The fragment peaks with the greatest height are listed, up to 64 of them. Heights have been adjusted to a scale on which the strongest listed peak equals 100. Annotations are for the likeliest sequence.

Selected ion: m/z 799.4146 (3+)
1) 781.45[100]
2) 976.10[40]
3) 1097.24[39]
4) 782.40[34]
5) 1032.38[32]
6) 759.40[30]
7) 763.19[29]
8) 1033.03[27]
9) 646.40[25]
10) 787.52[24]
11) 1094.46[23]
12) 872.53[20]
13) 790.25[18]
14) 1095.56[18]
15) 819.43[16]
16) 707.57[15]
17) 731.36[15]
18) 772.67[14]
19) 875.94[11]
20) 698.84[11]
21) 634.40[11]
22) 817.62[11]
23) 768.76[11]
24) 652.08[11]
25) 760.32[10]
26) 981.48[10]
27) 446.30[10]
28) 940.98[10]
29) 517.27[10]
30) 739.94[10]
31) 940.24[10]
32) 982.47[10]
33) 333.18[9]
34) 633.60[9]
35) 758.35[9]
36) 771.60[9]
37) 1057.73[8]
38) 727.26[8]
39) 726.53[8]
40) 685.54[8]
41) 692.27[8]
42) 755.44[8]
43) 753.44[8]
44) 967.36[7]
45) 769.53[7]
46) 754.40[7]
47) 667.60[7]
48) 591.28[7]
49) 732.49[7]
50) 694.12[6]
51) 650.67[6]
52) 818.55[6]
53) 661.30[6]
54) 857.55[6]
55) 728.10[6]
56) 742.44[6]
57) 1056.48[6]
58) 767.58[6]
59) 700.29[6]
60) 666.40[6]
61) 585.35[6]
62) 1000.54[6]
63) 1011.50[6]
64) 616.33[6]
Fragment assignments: 333.18 y3+ +EGK, 446.30 y4+ +I, 517.27 y5+ +A, 646.40 y6+ +E, 759.40 y7+ +L, 872.53 y8+ +L, 1000.54 y10+ +GA, 1057.73 y11+ +G, 652.08 y14++ +STG, 790.25 y16++ +YI, 731.36 b7+, 981.48 b9+ +SY, 1094.46 b10+ +I, 698.84 b14++, 727.26 b15++ +G, 763.19 b16++ +A, 819.43 b17++ +L, 875.94 b18++ +L, 976.10 b20++ +EA, 1032.38 b21++ +I, 1097.24 b22++ +E, 742.44 y7-NH3+, 661.30 b13-H2O++, 732.49 b7+ M+1, 760.32 y7+ M+1, 1095.56 b10+ M+1
Plausible peptides: {"FGLADQVSYISTGGGALLEAIEGK": 0.99}
Modifications: none | Elemental formula: C107H170N26O36 | Calculated monoisotopic mass: 2395.2271 Da | Error: -2.1 ppm | Explained intensity: 48% | Bonds covered: 14 of 23 | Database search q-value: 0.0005 | Precursor neutral mass: 2395.222 Da

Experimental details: Proteolysis: trypsin. MS instrument: LTQ Orbitrap Velos | fragmentation: CID. Fragment tolerance: 0.5 m/z.